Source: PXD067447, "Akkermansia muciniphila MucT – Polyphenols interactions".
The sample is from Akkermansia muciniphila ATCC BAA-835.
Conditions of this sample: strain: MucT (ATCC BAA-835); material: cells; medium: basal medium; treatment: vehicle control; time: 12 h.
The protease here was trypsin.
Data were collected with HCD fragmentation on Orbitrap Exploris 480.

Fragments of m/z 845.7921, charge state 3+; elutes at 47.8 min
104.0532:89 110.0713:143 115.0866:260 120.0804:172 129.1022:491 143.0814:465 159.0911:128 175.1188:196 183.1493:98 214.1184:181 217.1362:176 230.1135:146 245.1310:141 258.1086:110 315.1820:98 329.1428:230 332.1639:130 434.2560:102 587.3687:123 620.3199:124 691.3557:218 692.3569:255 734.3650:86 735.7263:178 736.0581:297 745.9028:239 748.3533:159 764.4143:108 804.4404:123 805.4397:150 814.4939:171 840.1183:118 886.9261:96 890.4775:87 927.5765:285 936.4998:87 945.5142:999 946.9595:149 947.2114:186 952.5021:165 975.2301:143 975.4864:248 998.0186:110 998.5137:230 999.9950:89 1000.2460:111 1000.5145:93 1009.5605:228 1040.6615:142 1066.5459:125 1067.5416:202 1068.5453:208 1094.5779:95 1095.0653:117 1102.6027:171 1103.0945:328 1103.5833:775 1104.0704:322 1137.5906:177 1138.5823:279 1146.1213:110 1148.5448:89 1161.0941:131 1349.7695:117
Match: MLSWKPSNEIGDHLLQVWLLR
Conf.: very high
Mods: none | Molecular formula: C117H183N31O30S | Error: +3.0 ppm | Intensity explained: 30% | Bond coverage: 10 of 20 | Protein match: Uncharacterized protein (Amuc_0229, B2UMC3) | Location: 63-83 | Protein's organism: Akkermansia muciniphila | Precursor neutral mass: 2534.354 Da
Peak annotations: 104.0532 = imm. M; 110.0713 = imm. H; 159.0911 = imm. W; 175.1188 = y1; 217.1362 = a2; 245.1310 = b2; 332.1639 = b3; 587.3687 = y4; 748.3533 = b13²⁺; 764.4143 = y19³⁺; 814.4939 = y6; 840.1183 = precursor-NH3³⁺; 927.5765 = y7; 945.5142 = y16²⁺; 1009.5605 = y17²⁺; 1040.6615 = y8; 1102.6027 = y18²⁺; 1146.1213 = y19²⁺; 1349.7695 = y11